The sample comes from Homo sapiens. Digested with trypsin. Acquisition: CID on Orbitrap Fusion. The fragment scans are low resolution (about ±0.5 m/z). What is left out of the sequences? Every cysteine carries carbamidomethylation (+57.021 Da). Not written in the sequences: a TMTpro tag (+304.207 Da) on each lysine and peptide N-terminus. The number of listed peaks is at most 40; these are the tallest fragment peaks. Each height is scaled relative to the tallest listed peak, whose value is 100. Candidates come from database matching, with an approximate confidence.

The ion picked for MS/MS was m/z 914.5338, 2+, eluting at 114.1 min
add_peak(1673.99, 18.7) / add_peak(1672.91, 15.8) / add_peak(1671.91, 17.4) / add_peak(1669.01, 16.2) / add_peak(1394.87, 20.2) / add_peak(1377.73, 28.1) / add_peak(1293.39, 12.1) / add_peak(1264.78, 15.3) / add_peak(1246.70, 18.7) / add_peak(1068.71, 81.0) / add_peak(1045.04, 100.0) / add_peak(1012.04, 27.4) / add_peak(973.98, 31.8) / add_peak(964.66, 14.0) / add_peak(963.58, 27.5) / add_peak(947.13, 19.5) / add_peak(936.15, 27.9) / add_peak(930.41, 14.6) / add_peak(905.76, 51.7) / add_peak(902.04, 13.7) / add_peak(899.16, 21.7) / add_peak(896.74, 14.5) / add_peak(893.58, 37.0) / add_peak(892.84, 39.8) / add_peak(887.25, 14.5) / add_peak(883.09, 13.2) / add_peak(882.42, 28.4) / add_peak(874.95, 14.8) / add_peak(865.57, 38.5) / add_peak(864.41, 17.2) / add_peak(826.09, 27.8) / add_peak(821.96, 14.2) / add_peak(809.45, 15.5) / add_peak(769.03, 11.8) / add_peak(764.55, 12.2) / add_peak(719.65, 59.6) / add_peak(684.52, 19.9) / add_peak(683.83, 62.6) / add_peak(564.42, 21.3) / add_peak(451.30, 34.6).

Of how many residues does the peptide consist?
Residue count: 11.

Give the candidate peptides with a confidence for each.
ESTQNVTSLLK 99%

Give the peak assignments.
y1 at 451.30, y2 at 564.42, y4 at 764.55, b5 at 864.41, y5 at 865.57, precursor-H2O²⁺ at 905.76, b6 at 963.58, y6 at 964.66, b9-H2O at 1246.70, b9 at 1264.78, b10 at 1377.73, y10 at 1394.87

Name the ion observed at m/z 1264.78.
m/z: 1264.78 | Ion: b9 | Description: the first 9 residues (ESTQNVTSL), charge 1+